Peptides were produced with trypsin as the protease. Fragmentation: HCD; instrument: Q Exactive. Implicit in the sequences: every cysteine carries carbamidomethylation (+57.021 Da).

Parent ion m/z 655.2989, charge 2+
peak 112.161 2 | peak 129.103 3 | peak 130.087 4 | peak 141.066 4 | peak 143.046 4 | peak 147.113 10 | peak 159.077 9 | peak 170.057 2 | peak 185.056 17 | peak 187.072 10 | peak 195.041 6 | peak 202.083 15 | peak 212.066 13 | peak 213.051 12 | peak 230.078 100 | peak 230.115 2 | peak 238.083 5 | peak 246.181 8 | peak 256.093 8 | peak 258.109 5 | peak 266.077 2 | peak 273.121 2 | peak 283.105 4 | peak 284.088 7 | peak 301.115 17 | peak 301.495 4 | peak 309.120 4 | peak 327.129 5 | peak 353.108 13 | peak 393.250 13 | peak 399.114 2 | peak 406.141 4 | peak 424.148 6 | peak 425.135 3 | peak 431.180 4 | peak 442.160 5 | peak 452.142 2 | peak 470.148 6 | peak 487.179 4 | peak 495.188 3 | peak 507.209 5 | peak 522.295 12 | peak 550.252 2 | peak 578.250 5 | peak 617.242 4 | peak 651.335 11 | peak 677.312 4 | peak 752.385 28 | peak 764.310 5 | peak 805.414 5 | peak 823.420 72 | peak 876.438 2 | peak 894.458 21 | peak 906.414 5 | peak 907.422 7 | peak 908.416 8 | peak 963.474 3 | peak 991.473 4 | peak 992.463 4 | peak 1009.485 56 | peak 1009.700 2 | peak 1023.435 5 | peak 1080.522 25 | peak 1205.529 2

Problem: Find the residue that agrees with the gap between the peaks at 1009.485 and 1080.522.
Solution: The gap equals 71.037 and corresponds to alanine (A), which has a residue mass of 71.037.

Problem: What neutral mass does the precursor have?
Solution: 1308.583 Da, found by subtracting 1.00728 from the m/z and multiplying the difference by 2.

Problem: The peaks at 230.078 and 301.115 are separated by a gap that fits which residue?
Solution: Difference 71.037, in line with alanine (A) (residue mass 71.037).

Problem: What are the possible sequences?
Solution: DNAN[Deamidated]AATEEFVK (prob. 0.99)

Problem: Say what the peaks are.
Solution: 230.08 -> b2; 823.42 -> y7; 1009.49 -> y9; 752.39 -> y6; 1080.52 -> y10; 894.46 -> y8; 301.12 -> b3; 202.08 -> a2; 212.07 -> b2-H2O; 393.25 -> y3; 213.05 -> b2-NH3; 522.30 -> y4; 651.34 -> y5; 187.07 -> int AN[Deamidated]; 147.11 -> y1; 159.08 -> int AN[Deamidated]-CO; 246.18 -> y2; 284.09 -> b3-NH3; 470.15 -> b5-NH3; 258.11 -> int AN[Deamidated]A; 805.41 -> y7-H2O; 507.21 -> int TEEF; 431.18 -> int ATEE; 130.09 -> y1-NH3; 992.46 -> y9-NH3; 283.11 -> b3-H2O; 991.47 -> y9-H2O; 487.18 -> b5; 129.10 -> y1-H2O; 399.11 -> b4-NH3; 273.12 -> a3

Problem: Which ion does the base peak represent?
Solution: m/z 230.078: b2, the first 2 residues (DN), charge 1+.

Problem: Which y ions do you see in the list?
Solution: y1, y2, y3, y4, y5, y6, y7, y8, y9 and y10.